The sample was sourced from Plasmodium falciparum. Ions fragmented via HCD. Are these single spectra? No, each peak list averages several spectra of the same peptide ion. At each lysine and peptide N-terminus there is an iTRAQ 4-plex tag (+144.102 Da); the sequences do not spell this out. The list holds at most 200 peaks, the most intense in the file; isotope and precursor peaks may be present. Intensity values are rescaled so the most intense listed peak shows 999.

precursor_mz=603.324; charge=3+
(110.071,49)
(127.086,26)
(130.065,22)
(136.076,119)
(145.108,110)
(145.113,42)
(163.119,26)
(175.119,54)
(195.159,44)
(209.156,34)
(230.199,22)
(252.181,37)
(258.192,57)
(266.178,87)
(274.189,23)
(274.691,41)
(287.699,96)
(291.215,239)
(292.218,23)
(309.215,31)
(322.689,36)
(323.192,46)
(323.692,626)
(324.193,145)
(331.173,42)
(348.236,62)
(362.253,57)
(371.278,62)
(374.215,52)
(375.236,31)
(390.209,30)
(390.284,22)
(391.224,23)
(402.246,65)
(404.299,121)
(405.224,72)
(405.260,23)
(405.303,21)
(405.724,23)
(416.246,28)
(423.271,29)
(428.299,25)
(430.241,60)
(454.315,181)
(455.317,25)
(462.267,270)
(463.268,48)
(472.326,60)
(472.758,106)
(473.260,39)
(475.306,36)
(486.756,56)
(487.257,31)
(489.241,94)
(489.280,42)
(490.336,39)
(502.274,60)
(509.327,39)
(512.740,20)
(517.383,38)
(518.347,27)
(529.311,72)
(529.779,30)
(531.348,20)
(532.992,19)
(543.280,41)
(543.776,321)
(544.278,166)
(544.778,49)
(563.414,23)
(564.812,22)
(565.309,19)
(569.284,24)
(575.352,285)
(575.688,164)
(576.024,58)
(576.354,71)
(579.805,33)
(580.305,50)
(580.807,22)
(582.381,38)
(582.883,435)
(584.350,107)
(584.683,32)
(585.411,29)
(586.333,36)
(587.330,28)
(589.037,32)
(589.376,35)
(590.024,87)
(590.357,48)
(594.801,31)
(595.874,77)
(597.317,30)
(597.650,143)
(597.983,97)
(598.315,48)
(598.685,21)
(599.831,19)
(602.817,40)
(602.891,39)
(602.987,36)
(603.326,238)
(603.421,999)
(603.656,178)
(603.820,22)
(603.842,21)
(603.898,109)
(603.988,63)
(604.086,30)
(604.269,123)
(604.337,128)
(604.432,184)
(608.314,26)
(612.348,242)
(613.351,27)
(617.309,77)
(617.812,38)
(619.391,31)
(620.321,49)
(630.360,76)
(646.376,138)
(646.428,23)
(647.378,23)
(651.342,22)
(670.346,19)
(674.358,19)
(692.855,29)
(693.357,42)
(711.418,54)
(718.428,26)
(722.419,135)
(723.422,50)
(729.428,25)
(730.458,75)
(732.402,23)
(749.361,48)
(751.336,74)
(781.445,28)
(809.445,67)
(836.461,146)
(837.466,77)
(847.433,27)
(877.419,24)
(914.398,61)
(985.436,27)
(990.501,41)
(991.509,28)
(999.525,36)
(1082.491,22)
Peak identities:
| m/z | ion |
|---|---|
| 136.08 | imm(Y) |
| 145.11 | cleaved tag |
| 175.12 | y1 |
| 209.16 | b1++ |
| 266.18 | b2++ |
| 274.19 | y2 |
| 323.69 | b3++ |
| 324.19 | b3++ 13C |
| 375.24 | y3 |
| 405.22 | b4++ |
| 405.72 | b4++ 13C |
| 462.27 | y4 |
| 463.27 | y4 13C |
| 486.76 | b5++ |
| 487.26 | b5++ 13C |
| 531.35 | b2 |
| 543.78 | b6++ |
| 544.28 | b6++ 13C |
| 544.78 | b6++ 13C2 |
| 575.35 | y5 |
| 576.35 | y5 13C |
| 597.32 | precursor-H2O+++ |
| 597.65 | precursor-NH3+++ |
| 597.98 | precursor-NH3+++ 13C |
| 598.32 | precursor-NH3+++ 13C2 |
| 603.33 | precursor+++ |
| 603.66 | precursor+++ 13C |
| 617.31 | b7++ |
| 617.81 | b7++ 13C |
| 646.38 | b3 |
| 647.38 | b3 13C |
| 722.42 | y6 |
| 723.42 | y6 13C |
| 781.45 | a4 |
| 809.45 | b4 |
| 836.46 | y7 |
| 837.47 | y7 13C |
| 999.53 | y8 |
Assignment: KNDYYNFLSTVR
Certainty: 0.99
Competing matches: none
Modified residues: only the fixed ones; Molecular formula: C77[13C]6H126N20[15N]2O23; Matched intensity: 38%